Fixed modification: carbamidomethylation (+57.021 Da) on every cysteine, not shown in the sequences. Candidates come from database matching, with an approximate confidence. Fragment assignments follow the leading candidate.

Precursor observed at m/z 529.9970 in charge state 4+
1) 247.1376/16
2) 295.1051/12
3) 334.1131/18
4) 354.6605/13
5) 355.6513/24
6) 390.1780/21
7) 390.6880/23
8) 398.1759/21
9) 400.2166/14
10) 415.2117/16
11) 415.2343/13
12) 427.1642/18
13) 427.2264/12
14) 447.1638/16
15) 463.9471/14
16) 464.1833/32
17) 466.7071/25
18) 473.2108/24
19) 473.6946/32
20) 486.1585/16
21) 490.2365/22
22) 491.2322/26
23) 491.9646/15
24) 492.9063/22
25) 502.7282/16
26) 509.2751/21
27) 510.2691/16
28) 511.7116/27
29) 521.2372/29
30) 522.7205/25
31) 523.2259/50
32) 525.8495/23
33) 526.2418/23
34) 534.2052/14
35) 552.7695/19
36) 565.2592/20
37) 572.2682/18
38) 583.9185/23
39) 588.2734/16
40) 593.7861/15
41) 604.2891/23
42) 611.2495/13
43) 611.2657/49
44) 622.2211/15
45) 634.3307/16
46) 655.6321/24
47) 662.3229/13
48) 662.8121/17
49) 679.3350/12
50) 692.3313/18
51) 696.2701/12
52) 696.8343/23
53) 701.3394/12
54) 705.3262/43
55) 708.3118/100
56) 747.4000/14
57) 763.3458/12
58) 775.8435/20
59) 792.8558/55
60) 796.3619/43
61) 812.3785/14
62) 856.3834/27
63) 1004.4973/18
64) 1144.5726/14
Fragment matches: 464.1833 (y3 +CER), 611.2657 (y4 +F), 708.3118 (y5 +P), 354.6605 (y5++), 398.1759 (y6++ +S), 466.7071 (y7++ +H), 856.3834 (y14++), 705.3262 (b12++), 447.1638 (y3-NH3), 522.7205 (y8-NH3++), 534.2052 (int PFCE)
Shortlist:
1. YKNQSGQHLEHSPFCER | fairly confident
Bonds covered: 6 of 16; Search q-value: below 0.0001; Neutral mass: 2115.959 Da; Stretches of unproven order: Y1-N3, Q4-E10, C15-R17

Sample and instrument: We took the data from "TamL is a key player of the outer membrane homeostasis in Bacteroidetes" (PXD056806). The sample under study is from Flavobacterium johnsoniae. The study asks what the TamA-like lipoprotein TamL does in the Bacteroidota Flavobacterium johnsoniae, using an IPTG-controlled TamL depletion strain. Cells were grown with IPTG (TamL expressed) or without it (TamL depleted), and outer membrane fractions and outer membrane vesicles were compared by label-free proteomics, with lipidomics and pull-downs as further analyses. Experimental condition: medium: CYE medium. enzyme=trypsin. Spectrometer: timsTOF Pro.